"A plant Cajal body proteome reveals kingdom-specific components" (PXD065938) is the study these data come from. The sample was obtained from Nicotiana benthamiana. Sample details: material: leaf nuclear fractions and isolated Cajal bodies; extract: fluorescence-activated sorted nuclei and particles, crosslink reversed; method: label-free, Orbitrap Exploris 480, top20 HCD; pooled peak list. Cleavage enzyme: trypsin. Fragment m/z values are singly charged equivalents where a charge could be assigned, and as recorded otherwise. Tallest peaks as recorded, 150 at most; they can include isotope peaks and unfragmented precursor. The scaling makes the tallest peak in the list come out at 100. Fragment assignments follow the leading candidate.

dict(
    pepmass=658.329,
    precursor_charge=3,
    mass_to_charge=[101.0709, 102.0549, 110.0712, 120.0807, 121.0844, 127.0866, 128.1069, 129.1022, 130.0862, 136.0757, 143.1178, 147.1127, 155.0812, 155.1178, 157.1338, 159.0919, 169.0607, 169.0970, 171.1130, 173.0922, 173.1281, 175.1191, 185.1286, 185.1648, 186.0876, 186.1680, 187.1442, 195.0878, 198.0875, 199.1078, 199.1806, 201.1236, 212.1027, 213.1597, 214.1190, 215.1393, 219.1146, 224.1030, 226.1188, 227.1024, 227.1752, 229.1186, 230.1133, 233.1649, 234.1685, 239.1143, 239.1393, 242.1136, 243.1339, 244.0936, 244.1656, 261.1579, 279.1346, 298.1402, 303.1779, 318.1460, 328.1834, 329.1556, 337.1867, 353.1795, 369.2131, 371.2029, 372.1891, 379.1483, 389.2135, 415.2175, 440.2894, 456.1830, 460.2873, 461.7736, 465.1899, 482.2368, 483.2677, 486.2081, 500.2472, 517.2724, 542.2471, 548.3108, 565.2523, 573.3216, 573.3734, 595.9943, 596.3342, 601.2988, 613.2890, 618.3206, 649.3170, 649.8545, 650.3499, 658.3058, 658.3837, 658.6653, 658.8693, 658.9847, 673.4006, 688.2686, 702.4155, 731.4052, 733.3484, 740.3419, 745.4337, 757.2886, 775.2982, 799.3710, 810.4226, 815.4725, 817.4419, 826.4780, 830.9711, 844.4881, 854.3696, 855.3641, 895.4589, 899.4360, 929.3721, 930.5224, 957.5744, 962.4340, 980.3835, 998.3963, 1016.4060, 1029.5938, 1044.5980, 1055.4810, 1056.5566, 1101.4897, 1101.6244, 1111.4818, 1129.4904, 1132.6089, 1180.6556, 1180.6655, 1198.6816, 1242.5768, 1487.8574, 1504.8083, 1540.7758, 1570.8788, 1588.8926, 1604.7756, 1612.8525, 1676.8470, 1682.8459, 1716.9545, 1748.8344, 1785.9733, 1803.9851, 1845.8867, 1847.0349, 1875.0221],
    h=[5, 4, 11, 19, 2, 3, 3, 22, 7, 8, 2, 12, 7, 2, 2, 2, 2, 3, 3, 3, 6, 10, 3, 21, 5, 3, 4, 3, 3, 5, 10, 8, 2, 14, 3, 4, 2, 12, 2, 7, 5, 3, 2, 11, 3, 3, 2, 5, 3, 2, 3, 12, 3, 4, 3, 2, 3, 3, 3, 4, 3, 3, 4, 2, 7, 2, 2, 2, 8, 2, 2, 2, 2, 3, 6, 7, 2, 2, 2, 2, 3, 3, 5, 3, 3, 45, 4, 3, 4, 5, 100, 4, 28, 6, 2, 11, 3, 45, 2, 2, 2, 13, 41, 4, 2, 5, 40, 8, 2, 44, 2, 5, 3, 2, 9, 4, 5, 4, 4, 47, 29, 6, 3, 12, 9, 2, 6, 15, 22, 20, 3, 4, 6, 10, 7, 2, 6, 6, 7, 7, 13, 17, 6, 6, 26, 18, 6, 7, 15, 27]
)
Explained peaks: 101.0709 = imm. Q; 110.0712 = imm. H; 120.0807 = imm. F; 121.0844 = imm. F M+1; 127.0866 = PG-CO internal; 129.1022 = y1-H2O; 130.0862 = y1-NH3; 147.1127 = y1; 155.0812 = PG internal; 173.1281 = SI-CO internal; 187.1442 = LT-CO internal; 195.0878 = b2; 199.1806 = IL-CO internal; 201.1236 = SI internal; 212.1027 = TQ-H2O internal; 215.1393 = LT internal; 224.1030 = SPG-H2O internal; 227.1752 = IL internal; 230.1133 = TQ internal; 242.1136 = SPG internal; 261.1579 = y2; 371.2029 = y3-H2O; 372.1891 = y3-NH3; 379.1483 = b8-H2O^2; 389.2135 = y3; 456.1830 = b10-H2O^2; 465.1899 = b10^2; 486.2081 = b5; 500.2472 = y4-NH3; 517.2724 = y4; 565.2523 = b12^2; 601.2988 = y5-NH3; 618.3206 = y5; 688.2686 = b7; 731.4052 = y6; 757.2886 = b8-H2O; 775.2982 = b8; 826.4780 = y7-H2O; 844.4881 = y7; 929.3721 = b10; 957.5744 = y8; 998.3963 = b11-H2O; 1016.4060 = b11; 1044.5980 = y9; 1101.4897 = a12; 1101.6244 = y10; 1111.4818 = b12-H2O; 1129.4904 = b12; 1180.6655 = y11-H2O; 1198.6816 = y11; 1242.5768 = b13
Best hit: HGSFGSDSPGSILLTQQNK, probability 0.99
Molecular formula: C84H133N25O30 | Monoisotopic mass: 1971.9650 Da | Matched intensity: 46% | Cleavages seen: 14 of 18 | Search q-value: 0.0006 | Observed mass: 1971.965 Da | Order not shown by the fragments: H1-G2, S3-G5, S6-D7